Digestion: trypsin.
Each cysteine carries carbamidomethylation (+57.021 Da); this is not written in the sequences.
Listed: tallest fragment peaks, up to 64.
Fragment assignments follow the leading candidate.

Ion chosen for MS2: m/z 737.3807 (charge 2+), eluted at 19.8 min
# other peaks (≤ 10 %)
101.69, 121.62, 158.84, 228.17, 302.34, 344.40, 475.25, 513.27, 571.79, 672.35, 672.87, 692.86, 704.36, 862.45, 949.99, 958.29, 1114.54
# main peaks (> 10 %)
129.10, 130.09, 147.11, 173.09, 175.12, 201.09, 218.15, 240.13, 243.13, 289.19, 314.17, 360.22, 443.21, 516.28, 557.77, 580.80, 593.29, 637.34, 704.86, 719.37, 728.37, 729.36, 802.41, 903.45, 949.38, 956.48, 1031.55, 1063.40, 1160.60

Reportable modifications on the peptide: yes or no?
No, none to report.

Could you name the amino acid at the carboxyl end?
Lysine (K)

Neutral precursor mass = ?
By the relation M = (m/z − 1.00728) × 2, M is 1472.747 Da.

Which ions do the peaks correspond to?
147.11: y1+ +K, 218.15: y2+ +A, 289.19: y3+ +A, 360.22: y4+ +A, 475.25: y5+ +D, 802.41: y8+ +NNV, 903.45: y9+ +T, 1031.55: y10+ +K, 516.28: y10++, 1160.60: y11+ +E, 580.80: y11++, 637.34: y12++ +L, 201.09: b2+ +AE, 314.17: b3+ +L, 443.21: b4+ +E, 672.35: b6+ +KT, 1114.54: b10+, 557.77: b10++, 593.29: b11++ +A, 129.10: y1-H2O+, 130.09: y1-NH3+, 571.79: y11-H2O++, 692.86: y13-H2O++, 173.09: a2+, 728.37: precursor-H2O++, 243.13: int(EL)

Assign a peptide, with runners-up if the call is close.
1. AELEKTNNVDAAAK (confidence 99%)

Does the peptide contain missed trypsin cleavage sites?
Yes; the enzyme missed 1, after K5.

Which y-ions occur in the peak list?
y1, y2, y3, y4, y5, y8, y9, y10, y11 and y12.

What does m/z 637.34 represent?
The ion observed at m/z 637.34 is y12++. It represents the last 12 residues (LEKTNNVDAAAK), charge 2+.

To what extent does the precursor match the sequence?
The computed m/z is 737.3808; the error is therefore -0.2 ppm.